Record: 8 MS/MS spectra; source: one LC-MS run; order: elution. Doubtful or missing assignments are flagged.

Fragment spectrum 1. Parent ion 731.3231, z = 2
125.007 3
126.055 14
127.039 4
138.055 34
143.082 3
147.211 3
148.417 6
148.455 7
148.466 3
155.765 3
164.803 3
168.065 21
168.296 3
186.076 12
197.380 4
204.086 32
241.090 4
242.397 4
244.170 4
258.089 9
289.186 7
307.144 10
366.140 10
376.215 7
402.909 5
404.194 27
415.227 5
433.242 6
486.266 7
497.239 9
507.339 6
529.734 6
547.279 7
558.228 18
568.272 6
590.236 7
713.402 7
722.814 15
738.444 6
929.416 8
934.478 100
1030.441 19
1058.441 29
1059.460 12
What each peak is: y2 (307.144); y3 (404.194); b5 (558.228); b8 (929.416); b9 (1058.441); b9++ (529.734); precursor-NH3++ (722.814)
Suggested sequence: NRGDDKENEPC(cam)K (prob. 90%)
Theoretical neutral mass: 1460.6314 Da; Matched intensity: 22%; Order not fixed by the main ion series: N1-D5, K6-N8, C11-K12

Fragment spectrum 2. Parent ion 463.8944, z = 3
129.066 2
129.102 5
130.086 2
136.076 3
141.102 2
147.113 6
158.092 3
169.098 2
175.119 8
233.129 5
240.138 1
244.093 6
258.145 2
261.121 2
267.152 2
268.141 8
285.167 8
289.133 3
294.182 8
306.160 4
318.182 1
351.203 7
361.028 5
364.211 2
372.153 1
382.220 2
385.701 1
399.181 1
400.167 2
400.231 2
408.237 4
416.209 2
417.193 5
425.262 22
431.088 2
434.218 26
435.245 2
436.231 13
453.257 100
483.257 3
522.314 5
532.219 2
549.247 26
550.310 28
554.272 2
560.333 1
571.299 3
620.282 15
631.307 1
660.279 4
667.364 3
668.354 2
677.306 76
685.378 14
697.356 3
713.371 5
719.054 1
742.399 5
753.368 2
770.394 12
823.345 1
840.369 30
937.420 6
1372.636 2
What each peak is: y1 (175.119); y2 (306.160); y3 (434.218); y4 (549.247); y5 (620.282); y6 (677.306); y7 (840.369); y8 (937.420); y11++ (631.307); b2 (285.167); b3 (382.220); b4 (453.257); b5 (550.310); b6 (713.371); b7 (770.394); b7++ (385.701); y1-NH3 (158.092); y2-NH3 (289.133); y3-H2O (416.209); y3-NH3 (417.193); y4-NH3 (532.219); y6-NH3 (660.279); y7-NH3 (823.345); b2-NH3 (268.141); b3-H2O (364.211); b4-H2O (435.245); b4-NH3 (436.231); b7-NH3 (753.368); a4 (425.262); a5 (522.314); a6 (685.378); a7 (742.399); int GA (129.066); int PA-CO (141.102); int PA (169.098); int PY-CO (233.129); int DQ (244.093); int PY (261.121); int GADQ (372.153); imm Y (136.076)
Suggested sequence: QRPAPYGADQMR (prob. 99%)
Theoretical neutral mass: 1388.6619 Da; Matched intensity: 87%; Order not fixed by the main ion series: none

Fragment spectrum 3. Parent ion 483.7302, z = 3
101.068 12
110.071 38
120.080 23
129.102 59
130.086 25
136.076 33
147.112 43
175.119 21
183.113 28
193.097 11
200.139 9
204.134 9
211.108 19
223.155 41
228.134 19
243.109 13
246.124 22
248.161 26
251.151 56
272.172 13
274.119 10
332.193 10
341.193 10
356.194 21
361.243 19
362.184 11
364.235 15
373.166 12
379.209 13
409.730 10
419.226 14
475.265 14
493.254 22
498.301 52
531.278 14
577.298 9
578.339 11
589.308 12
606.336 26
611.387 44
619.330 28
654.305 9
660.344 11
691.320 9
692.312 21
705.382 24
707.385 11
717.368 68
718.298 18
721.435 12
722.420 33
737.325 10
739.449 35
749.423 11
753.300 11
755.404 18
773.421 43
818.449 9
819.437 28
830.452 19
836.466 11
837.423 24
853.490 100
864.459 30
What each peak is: none made
Suggested sequence: no peptide assigned

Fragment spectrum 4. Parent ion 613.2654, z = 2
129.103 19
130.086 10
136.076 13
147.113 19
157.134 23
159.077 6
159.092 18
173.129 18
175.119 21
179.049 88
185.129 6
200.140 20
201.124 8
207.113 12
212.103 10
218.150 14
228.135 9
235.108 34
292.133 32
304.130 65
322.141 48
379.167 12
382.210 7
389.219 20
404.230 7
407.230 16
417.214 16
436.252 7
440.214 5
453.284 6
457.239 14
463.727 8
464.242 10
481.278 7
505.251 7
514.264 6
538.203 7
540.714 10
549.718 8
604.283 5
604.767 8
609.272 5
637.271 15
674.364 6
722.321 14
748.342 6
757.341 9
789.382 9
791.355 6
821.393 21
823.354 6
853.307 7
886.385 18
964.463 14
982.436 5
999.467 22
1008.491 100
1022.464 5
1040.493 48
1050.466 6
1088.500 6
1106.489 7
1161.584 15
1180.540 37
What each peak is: none made
Suggested sequence: no confident match

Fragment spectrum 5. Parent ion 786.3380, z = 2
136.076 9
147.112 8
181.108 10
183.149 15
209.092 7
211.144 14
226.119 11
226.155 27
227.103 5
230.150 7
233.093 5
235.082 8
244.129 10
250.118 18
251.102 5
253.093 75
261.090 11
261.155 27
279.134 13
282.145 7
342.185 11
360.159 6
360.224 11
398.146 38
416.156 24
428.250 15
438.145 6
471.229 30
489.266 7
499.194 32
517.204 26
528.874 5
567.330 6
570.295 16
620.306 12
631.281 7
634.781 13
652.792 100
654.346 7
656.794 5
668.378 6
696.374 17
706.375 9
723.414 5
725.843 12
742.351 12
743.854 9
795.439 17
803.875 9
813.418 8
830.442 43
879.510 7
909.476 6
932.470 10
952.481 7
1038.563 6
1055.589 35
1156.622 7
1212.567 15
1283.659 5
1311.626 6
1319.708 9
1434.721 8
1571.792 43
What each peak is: none made
Suggested sequence: no peptide assigned
Part of the spectrum fits: HDYTPKPIMEVNK/2 at m/z 786.40, with y1 (147.112); b2 (253.093); y2 (261.155); y3 (360.224); b3 (416.156); y4 (489.266); b4 (517.204); y5 (620.306); b6 (742.351); y7 (830.442); y9 (1055.589); b10 (1212.567); y11 (1319.708); y12 (1434.721)

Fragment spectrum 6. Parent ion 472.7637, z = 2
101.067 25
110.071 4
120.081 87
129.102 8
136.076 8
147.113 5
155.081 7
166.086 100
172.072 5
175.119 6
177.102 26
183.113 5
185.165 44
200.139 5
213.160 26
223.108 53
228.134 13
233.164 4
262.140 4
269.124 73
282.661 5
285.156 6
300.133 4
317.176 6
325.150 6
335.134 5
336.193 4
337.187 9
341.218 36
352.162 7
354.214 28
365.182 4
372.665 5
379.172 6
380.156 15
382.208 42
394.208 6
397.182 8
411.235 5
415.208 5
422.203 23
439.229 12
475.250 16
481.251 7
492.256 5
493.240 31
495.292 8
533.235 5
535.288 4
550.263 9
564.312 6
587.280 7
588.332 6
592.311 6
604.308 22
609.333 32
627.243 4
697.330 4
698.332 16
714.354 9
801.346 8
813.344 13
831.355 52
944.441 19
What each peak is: none made
Suggested sequence: none found

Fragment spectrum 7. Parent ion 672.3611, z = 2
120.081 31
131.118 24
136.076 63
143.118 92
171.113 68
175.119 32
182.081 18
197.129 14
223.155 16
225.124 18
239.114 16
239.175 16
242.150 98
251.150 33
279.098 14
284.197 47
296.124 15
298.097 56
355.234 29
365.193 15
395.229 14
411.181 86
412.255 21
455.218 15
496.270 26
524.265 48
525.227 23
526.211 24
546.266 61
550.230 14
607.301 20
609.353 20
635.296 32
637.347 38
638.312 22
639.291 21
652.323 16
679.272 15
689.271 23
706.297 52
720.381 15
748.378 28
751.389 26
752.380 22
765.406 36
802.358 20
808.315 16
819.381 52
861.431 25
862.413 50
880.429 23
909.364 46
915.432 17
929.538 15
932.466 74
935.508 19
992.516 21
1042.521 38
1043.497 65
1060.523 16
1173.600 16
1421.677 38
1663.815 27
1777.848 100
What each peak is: y6 (819.381); y7 (932.466); y8 (1060.523); b3 (284.197); b4 (412.255); y6-NH3 (802.358); y7-NH3 (915.432); y8-H2O (1042.521); y8-NH3 (1043.497); y10-NH3++ (607.301); b4-NH3 (395.229); b7-H2O (765.406)
Suggested sequence: IVAQIEEEERK (prob. 55%)

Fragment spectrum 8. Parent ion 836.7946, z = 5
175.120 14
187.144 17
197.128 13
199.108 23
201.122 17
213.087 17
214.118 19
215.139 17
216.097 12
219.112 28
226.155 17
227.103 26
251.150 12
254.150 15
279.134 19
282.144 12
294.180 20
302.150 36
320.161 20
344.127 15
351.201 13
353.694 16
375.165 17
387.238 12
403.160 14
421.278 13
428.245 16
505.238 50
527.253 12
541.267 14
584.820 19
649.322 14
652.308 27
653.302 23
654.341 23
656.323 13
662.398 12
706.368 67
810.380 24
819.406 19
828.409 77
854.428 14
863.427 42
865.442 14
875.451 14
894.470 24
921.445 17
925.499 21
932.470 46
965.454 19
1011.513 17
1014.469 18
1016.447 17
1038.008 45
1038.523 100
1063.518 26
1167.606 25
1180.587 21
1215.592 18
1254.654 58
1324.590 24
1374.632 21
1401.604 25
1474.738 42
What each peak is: none made
Suggested sequence: no reliable match

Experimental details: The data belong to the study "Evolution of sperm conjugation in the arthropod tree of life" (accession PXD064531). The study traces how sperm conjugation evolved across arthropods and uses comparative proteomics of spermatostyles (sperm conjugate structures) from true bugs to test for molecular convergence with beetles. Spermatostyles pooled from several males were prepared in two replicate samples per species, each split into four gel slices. The digesting enzyme was trypsin. Instrument for these spectra: Orbitrap Fusion Lumos.